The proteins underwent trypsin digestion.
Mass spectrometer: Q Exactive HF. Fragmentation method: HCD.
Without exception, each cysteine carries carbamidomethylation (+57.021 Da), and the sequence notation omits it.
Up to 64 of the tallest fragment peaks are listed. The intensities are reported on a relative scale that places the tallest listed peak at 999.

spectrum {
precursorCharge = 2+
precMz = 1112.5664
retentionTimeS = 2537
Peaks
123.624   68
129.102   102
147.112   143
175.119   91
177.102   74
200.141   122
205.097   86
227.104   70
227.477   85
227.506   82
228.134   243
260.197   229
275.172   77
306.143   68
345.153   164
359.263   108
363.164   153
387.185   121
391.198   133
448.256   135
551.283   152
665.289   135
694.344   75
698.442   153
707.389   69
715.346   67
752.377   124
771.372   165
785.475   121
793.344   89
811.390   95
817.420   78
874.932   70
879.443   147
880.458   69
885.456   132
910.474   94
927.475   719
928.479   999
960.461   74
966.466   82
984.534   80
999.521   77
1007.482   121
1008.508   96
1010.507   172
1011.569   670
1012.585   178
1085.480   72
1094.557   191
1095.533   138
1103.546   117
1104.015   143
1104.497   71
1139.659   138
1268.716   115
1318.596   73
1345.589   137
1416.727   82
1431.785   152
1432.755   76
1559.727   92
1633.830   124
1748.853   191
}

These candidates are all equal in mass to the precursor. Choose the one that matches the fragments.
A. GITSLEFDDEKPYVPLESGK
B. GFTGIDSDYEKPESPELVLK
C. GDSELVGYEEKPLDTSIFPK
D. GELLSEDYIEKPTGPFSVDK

Result: B, GFTGIDSDYEKPESPELVLK. Counting the matched b and y ions gives 1 for A, 18 for B, 1 for C and 1 for D.

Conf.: probable
Peak assignments:
y1: 147.112
y2: 260.197
y3: 359.263
y6: 698.442
y7: 785.475
y9: 1011.569
y10: 1139.659
y11: 1268.716
y12: 1431.785
y14: 1633.830
y14++: 817.420
y15: 1748.853
y15++: 874.932
y18++: 1010.507
b2: 205.097
b3: 306.143
b4: 363.164
b8: 793.344
y1-H2O: 129.102
y12-H2O++: 707.389
b4-H2O: 345.153
a2: 177.102
precursor-H2O++: 1103.546
TGID internal: 387.185